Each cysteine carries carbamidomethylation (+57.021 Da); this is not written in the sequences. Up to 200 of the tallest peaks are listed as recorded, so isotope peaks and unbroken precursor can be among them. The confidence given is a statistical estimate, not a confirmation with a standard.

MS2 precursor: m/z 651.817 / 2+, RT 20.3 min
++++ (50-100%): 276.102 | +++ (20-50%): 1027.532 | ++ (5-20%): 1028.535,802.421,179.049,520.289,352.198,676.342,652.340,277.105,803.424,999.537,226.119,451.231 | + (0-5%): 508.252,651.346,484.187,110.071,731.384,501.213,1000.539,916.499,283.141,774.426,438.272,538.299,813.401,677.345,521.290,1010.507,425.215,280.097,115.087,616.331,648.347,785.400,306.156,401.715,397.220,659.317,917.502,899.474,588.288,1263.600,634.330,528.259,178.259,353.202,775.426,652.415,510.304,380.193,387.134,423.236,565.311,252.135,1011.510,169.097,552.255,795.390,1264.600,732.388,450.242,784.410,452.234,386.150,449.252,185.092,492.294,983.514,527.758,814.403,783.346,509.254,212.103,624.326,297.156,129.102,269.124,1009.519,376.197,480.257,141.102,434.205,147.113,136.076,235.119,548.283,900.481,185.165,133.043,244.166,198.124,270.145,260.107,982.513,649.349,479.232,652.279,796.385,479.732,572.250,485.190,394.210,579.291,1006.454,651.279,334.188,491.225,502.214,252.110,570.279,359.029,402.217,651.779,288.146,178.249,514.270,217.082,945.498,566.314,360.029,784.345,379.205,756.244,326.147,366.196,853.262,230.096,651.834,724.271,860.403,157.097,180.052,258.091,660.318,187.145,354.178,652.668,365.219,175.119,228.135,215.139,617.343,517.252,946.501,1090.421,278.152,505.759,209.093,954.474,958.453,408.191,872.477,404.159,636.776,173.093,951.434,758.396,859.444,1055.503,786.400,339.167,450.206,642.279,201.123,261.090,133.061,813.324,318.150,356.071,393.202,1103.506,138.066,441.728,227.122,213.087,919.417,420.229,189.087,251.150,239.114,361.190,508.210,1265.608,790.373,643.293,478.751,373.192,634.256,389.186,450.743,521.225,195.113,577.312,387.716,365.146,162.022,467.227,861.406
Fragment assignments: 179.049 (y1); 276.102 (y2); 404.159 (y3); 501.213 (y4); 572.250 (y5); 783.346 (y7); 951.434 (y9); 215.139 (b2); 352.198 (b3); 449.252 (b4); 520.289 (b5); 617.343 (b6); 731.384 (b7); 366.196 (b7++); 802.421 (b8); 401.715 (b8++); 899.474 (b9); 450.242 (b9++); 1027.532 (b10); 514.270 (b10++); 258.091 (y2-H2O); 386.150 (y3-H2O); 387.134 (y3-NH3); 484.187 (y4-NH3); 334.188 (b3-H2O); 784.410 (b8-H2O); 785.400 (b8-NH3); 393.202 (b8-NH3++); 441.728 (b9-NH3++); 1009.519 (b10-H2O); 1010.507 (b10-NH3); 505.759 (b10-NH3++); 187.145 (a2); 492.294 (a5); 774.426 (a8); 999.537 (a10); 141.102 (internal-PA-CO); 169.097 (internal-PA); 198.124 (internal-PQ-CO); 212.103 (internal-PN); 226.119 (internal-PQ); 235.119 (internal-HP); 251.150 (internal-LH); 283.141 (internal-APN); 297.156 (internal-APQ); 306.156 (internal-HPA); 354.178 (internal-APNA); 380.193 (internal-PAPN); 394.210 (internal-APQP); 451.231 (internal-PAPNA); 508.252 (internal-PNAPQ); 548.283 (internal-PAPNAP); 110.071 (immonium H); 133.043 (immonium C(cam)); 180.052 (y1 iso1); 227.122 (internal-PQ iso1); 277.105 (y2 iso1); 353.202 (b3 iso1); 402.217 (b8++ iso1); 450.743 (b9++ iso1); 452.234 (internal-PAPNA iso1); 485.190 (y4-NH3 iso1); 502.214 (y4 iso1); 509.254 (internal-PNAPQ iso1); 521.290 (b5 iso1); 732.388 (b7 iso1); 775.426 (a8 iso1); 784.345 (y7 iso1); 786.400 (b8-NH3 iso1); 803.424 (b8 iso1); 900.481 (b9 iso1); 1000.539 (a10 iso1); 1011.510 (b10-NH3 iso1); 1028.535 (b10 iso1)
Likeliest peptide: TLHPAPNAPQPC
Assignment confidence: 98%
Next best: n/a
Formula: C56H87N17O17S; Theoretical neutral mass: 1301.6187 Da; Intensity explained: 74%; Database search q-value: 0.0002; Observed mass: 1301.619 Da; Stretches of unproven order: T1-L2

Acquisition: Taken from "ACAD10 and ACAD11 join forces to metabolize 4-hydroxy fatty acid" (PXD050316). Species sampled: Homo sapiens. Experimental condition: material: cell lysate affinity pull-down; extract: anti-HA pull-down. Protease for the digest: trypsin. Instrument: Orbitrap Fusion Lumos; fragmentation: HCD.